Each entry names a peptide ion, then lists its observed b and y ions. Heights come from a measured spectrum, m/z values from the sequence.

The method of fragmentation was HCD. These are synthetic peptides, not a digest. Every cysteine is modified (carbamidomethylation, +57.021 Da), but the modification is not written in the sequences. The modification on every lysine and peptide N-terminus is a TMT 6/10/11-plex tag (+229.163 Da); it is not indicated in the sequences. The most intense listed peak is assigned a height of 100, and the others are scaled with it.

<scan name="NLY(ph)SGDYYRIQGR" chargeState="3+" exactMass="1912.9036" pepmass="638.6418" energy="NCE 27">
<ms2>
<p MZ="1122.471" RelativeIntensity="3" label="b7"/>
<p MZ="959.407" RelativeIntensity="26" label="b6"/>
<p MZ="870.403" RelativeIntensity="5" label="b12 2+"/>
<p MZ="844.380" RelativeIntensity="3" label="b5"/>
<p MZ="841.893" RelativeIntensity="4" label="b11 2+"/>
<p MZ="787.359" RelativeIntensity="2" label="b4"/>
<p MZ="785.856" RelativeIntensity="6" label="y12 2+"/>
<p MZ="777.863" RelativeIntensity="3" label="b10 2+"/>
<p MZ="721.321" RelativeIntensity="7" label="b9 2+"/>
<p MZ="700.327" RelativeIntensity="4" label="b3"/>
<p MZ="607.799" RelativeIntensity="2" label="y10 2+"/>
<p MZ="535.773" RelativeIntensity="4" label="y8 2+"/>
<p MZ="478.259" RelativeIntensity="100" label="y7 2+"/>
<p MZ="473.283" RelativeIntensity="4" label="y4"/>
<p MZ="457.297" RelativeIntensity="3" label="b2"/>
<p MZ="396.727" RelativeIntensity="6" label="y6 2+"/>
<p MZ="360.199" RelativeIntensity="5" label="y3"/>
<p MZ="344.213" RelativeIntensity="5" label="b1"/>
<p MZ="232.140" RelativeIntensity="4" label="y2"/>
<p MZ="175.119" RelativeIntensity="4" label="y1"/>
</ms2>
</scan>

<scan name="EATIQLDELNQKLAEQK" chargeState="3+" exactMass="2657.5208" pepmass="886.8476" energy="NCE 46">
<ms2>
<p MZ="1242.678" RelativeIntensity="4" label="b9"/>
<p MZ="1174.756" RelativeIntensity="3" label="y6"/>
<p MZ="1129.594" RelativeIntensity="9" label="b8"/>
<p MZ="1000.551" RelativeIntensity="20" label="b7"/>
<p MZ="887.509" RelativeIntensity="3" label="y11 2+"/>
<p MZ="885.524" RelativeIntensity="8" label="b6"/>
<p MZ="817.498" RelativeIntensity="14" label="y5"/>
<p MZ="772.440" RelativeIntensity="41" label="b5"/>
<p MZ="704.414" RelativeIntensity="21" label="y4"/>
<p MZ="644.382" RelativeIntensity="41" label="b4"/>
<p MZ="633.377" RelativeIntensity="17" label="y3"/>
<p MZ="531.298" RelativeIntensity="100" label="b3"/>
<p MZ="504.334" RelativeIntensity="26" label="y2"/>
<p MZ="430.250" RelativeIntensity="70" label="b2"/>
<p MZ="376.276" RelativeIntensity="36" label="y1"/>
<p MZ="359.213" RelativeIntensity="90" label="b1"/>
</ms2>
</scan>

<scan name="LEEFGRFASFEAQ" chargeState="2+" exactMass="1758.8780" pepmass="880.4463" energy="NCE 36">
<ms2>
<p MZ="1613.816" RelativeIntensity="2" label="b12"/>
<p MZ="1542.779" RelativeIntensity="5" label="b11"/>
<p MZ="1417.638" RelativeIntensity="22" label="y12"/>
<p MZ="1413.736" RelativeIntensity="2" label="b10"/>
<p MZ="1288.596" RelativeIntensity="14" label="y11"/>
<p MZ="1266.668" RelativeIntensity="3" label="b9"/>
<p MZ="1179.636" RelativeIntensity="3" label="b8"/>
<p MZ="1159.553" RelativeIntensity="19" label="y10"/>
<p MZ="1108.599" RelativeIntensity="1" label="b7"/>
<p MZ="1012.485" RelativeIntensity="8" label="y9"/>
<p MZ="961.530" RelativeIntensity="3" label="b6"/>
<p MZ="955.463" RelativeIntensity="2" label="y8"/>
<p MZ="807.412" RelativeIntensity="33" label="b12 2+"/>
<p MZ="805.429" RelativeIntensity="11" label="b5"/>
<p MZ="771.893" RelativeIntensity="100" label="b11 2+"/>
<p MZ="748.408" RelativeIntensity="18" label="b4"/>
<p MZ="707.372" RelativeIntensity="17" label="b10 2+"/>
<p MZ="633.838" RelativeIntensity="13" label="b9 2+"/>
<p MZ="601.339" RelativeIntensity="33" label="b3"/>
<p MZ="590.322" RelativeIntensity="8" label="b8 2+"/>
<p MZ="554.803" RelativeIntensity="5" label="b7 2+"/>
<p MZ="481.269" RelativeIntensity="22" label="b6 2+"/>
<p MZ="472.297" RelativeIntensity="32" label="b2"/>
<p MZ="347.156" RelativeIntensity="2" label="y3"/>
<p MZ="343.254" RelativeIntensity="39" label="b1"/>
<p MZ="218.114" RelativeIntensity="12" label="y2"/>
<p MZ="147.076" RelativeIntensity="17" label="y1"/>
</ms2>
</scan>

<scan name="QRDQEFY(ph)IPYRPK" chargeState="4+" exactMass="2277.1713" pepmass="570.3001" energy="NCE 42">
<ms2>
<p MZ="1276.556" RelativeIntensity="2" label="b7"/>
<p MZ="1033.526" RelativeIntensity="2" label="b6"/>
<p MZ="889.546" RelativeIntensity="7" label="y5"/>
<p MZ="886.458" RelativeIntensity="3" label="b5"/>
<p MZ="825.382" RelativeIntensity="3" label="b10 2+"/>
<p MZ="696.868" RelativeIntensity="12" label="y8 2+"/>
<p MZ="695.324" RelativeIntensity="14" label="b8 2+"/>
<p MZ="640.991" RelativeIntensity="3" label="y12 3+"/>
<p MZ="638.782" RelativeIntensity="61" label="b7 2+"/>
<p MZ="629.357" RelativeIntensity="9" label="b3"/>
<p MZ="623.333" RelativeIntensity="18" label="y7 2+"/>
<p MZ="602.624" RelativeIntensity="5" label="b11 3+"/>
<p MZ="517.267" RelativeIntensity="44" label="b6 2+"/>
<p MZ="514.330" RelativeIntensity="2" label="b2"/>
<p MZ="501.819" RelativeIntensity="13" label="y6 2+"/>
<p MZ="473.328" RelativeIntensity="100" label="y2"/>
<p MZ="445.276" RelativeIntensity="43" label="y5 2+"/>
<p MZ="443.733" RelativeIntensity="21" label="b5 2+"/>
<p MZ="396.750" RelativeIntensity="4" label="y4 2+"/>
<p MZ="379.211" RelativeIntensity="9" label="b4 2+"/>
<p MZ="376.276" RelativeIntensity="73" label="y1"/>
<p MZ="358.229" RelativeIntensity="10" label="b1"/>
<p MZ="315.218" RelativeIntensity="7" label="y3 2+"/>
<p MZ="315.182" RelativeIntensity="32" label="b3 2+"/>
<p MZ="257.669" RelativeIntensity="6" label="b2 2+"/>
<p MZ="237.168" RelativeIntensity="7" label="y2 2+"/>
<p MZ="120.081" RelativeIntensity="23" label="immonium F"/>
</ms2>
</scan>

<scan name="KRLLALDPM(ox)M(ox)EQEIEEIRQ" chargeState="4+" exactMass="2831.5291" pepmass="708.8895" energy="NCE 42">
<ms2>
<p MZ="1268.845" RelativeIntensity="2" label="b7"/>
<p MZ="1173.575" RelativeIntensity="2" label="y9"/>
<p MZ="1045.511" RelativeIntensity="2" label="y17 2+"/>
<p MZ="1044.532" RelativeIntensity="3" label="y8"/>
<p MZ="916.473" RelativeIntensity="8" label="y7"/>
<p MZ="787.431" RelativeIntensity="9" label="y6"/>
<p MZ="756.970" RelativeIntensity="5" label="b9 2+"/>
<p MZ="683.453" RelativeIntensity="7" label="b8 2+"/>
<p MZ="674.347" RelativeIntensity="12" label="y5"/>
<p MZ="634.926" RelativeIntensity="100" label="b7 2+"/>
<p MZ="587.428" RelativeIntensity="2" label="b1"/>
<p MZ="577.413" RelativeIntensity="7" label="b6 2+"/>
<p MZ="545.304" RelativeIntensity="7" label="y4"/>
<p MZ="520.871" RelativeIntensity="7" label="b5 2+"/>
<p MZ="504.983" RelativeIntensity="4" label="b9 3+"/>
<p MZ="485.352" RelativeIntensity="3" label="b4 2+"/>
<p MZ="455.971" RelativeIntensity="11" label="b8 3+"/>
<p MZ="423.620" RelativeIntensity="27" label="b7 3+"/>
<p MZ="416.262" RelativeIntensity="12" label="y3"/>
<p MZ="372.268" RelativeIntensity="2" label="b2 2+"/>
<p MZ="303.178" RelativeIntensity="5" label="y2"/>
<p MZ="147.076" RelativeIntensity="4" label="y1"/>
</ms2>
</scan>

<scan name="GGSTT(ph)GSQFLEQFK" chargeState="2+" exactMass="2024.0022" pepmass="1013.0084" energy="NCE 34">
<ms2>
<p MZ="1502.673" RelativeIntensity="2" label="b12"/>
<p MZ="1374.614" RelativeIntensity="4" label="b11"/>
<p MZ="1312.710" RelativeIntensity="42" label="y9"/>
<p MZ="1255.688" RelativeIntensity="7" label="y8"/>
<p MZ="1245.571" RelativeIntensity="3" label="b10"/>
<p MZ="1168.656" RelativeIntensity="11" label="y7"/>
<p MZ="1132.487" RelativeIntensity="5" label="b9"/>
<p MZ="1040.598" RelativeIntensity="22" label="y6"/>
<p MZ="893.529" RelativeIntensity="24" label="y5"/>
<p MZ="780.445" RelativeIntensity="38" label="y4"/>
<p MZ="770.328" RelativeIntensity="2" label="b6"/>
<p MZ="713.307" RelativeIntensity="2" label="b5"/>
<p MZ="651.403" RelativeIntensity="55" label="y3"/>
<p MZ="532.293" RelativeIntensity="23" label="b4"/>
<p MZ="523.344" RelativeIntensity="59" label="y2"/>
<p MZ="431.245" RelativeIntensity="28" label="b3"/>
<p MZ="376.276" RelativeIntensity="100" label="y1"/>
<p MZ="344.213" RelativeIntensity="18" label="b2"/>
<p MZ="287.192" RelativeIntensity="16" label="b1"/>
</ms2>
</scan>